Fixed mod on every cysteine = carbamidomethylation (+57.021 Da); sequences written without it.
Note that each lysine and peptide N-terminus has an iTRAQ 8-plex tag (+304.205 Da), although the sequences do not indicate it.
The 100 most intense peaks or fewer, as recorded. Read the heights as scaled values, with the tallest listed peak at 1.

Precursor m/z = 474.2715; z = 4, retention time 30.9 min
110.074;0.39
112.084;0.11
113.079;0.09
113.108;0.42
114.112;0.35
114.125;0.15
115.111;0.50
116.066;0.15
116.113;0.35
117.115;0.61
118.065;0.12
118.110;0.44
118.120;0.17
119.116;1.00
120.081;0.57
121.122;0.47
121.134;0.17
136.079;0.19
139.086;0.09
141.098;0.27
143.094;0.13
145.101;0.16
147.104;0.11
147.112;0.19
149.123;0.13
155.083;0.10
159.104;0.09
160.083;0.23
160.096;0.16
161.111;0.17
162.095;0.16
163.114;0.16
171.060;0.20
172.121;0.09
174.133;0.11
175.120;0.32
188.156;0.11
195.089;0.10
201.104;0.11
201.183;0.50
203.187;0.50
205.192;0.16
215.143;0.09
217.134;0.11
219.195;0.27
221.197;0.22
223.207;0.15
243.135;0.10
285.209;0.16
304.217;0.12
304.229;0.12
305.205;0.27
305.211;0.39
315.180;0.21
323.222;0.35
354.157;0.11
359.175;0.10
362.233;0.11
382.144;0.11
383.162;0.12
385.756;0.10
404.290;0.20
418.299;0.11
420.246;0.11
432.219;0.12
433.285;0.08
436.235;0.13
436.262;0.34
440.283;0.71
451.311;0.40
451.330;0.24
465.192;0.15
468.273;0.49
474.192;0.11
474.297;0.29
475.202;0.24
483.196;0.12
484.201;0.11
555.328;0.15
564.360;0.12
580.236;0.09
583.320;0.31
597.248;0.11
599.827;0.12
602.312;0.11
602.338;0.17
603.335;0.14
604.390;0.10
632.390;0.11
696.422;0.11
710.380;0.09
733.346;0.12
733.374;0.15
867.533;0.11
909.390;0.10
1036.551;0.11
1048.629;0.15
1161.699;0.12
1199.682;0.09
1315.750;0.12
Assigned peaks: 119.116 reporter; 117.115 reporter; 115.111 reporter; 121.122 reporter; 118.110 reporter; 113.108 reporter; 305.211 cleaved tag; 114.112 reporter; 116.113 reporter; 436.262 b1; 175.120 y1; 583.320 b2; 118.120 reporter; 555.328 a2; 304.217 y2^2; 599.827 y7^2; 867.533 y4
Top candidate: MFLEAMPYKR, probability 0.90
Mods: only the fixed ones
Molecular formula: C73[13C]14H140N20[15N]2O20S2
Theoretical neutral mass: 1893.0466 Da
Mass error: +5.4 ppm
Backbone bonds with an ion: 6 of 9
Species: Mus musculus
Stretches of unproven order: E4-M6, P7-Y8

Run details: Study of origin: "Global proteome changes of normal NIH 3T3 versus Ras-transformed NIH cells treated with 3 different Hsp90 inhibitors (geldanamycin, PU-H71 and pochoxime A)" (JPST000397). Source species: Mus musculus. Conditions of this sample: material: cultured fibroblast cells; time: 24 h treatment; medium: DMEM with 10% fetal bovine serum; mixed in run: normal NIH-3T3 and Ras-transformed NIH-3T3 cells treated with vehicle (DMSO), geldanamycin, PU-H71 or pochoxime A. The digestion used trypsin. Mass spectrometer used: TripleTOF 5600.